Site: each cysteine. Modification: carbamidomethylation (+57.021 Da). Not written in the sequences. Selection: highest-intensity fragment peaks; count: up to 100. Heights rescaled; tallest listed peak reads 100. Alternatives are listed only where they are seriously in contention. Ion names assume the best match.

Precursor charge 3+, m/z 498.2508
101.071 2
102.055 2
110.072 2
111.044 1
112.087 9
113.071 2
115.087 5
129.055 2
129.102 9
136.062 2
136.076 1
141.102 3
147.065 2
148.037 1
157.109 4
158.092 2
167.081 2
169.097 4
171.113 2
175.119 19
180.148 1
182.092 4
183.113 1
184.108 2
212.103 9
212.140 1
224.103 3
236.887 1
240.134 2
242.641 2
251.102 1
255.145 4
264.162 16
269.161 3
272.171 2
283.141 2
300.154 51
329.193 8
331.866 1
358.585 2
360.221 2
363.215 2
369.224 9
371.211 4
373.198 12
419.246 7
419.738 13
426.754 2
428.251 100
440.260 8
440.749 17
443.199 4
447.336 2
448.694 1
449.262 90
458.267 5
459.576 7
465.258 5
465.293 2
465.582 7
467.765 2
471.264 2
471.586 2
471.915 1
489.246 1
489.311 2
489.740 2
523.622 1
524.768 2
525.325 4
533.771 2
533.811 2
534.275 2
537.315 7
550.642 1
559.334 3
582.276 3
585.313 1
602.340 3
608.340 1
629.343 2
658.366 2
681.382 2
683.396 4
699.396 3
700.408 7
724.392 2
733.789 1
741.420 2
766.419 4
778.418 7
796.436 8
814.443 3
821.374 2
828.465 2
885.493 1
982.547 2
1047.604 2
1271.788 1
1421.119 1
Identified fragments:
| m/z | ion |
|---|---|
| 175.119 | y1 |
| 272.171 | y2 |
| 369.224 | y3 |
| 828.465 | y6 |
| 821.374 | b6 |
| 489.246 | b7²⁺ |
| 157.109 | y1-H2O |
| 158.092 | y1-NH3 |
| 255.145 | y2-NH3 |
| 449.262 | y7-H3PO4²⁺ |
| 489.740 | y7-NH3²⁺ |
| 373.198 | a3 |
| 465.582 | parent-H3PO4³⁺ |
| 112.087 | imm. R-NH3 |
Proposed sequence: RM[Oxidation]PPS[Phospho]RRFPPR
Estimated probability: 99%
Close rivals: none in contention
PTMs: oxidation on M2 and phosphorylation on S5
Theoretical neutral mass: 1491.7282 Da
Precursor mass error: +1.6 ppm
Bond coverage: 6 of 10
Measured neutral mass: 1491.731 Da
Residues the ladder does not order: R1-S5

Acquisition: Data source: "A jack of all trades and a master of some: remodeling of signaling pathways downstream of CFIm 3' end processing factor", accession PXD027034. Taxon: Homo sapiens. Sample details: material: cultured cells (cell line). Spectra were acquired on Q Exactive HF.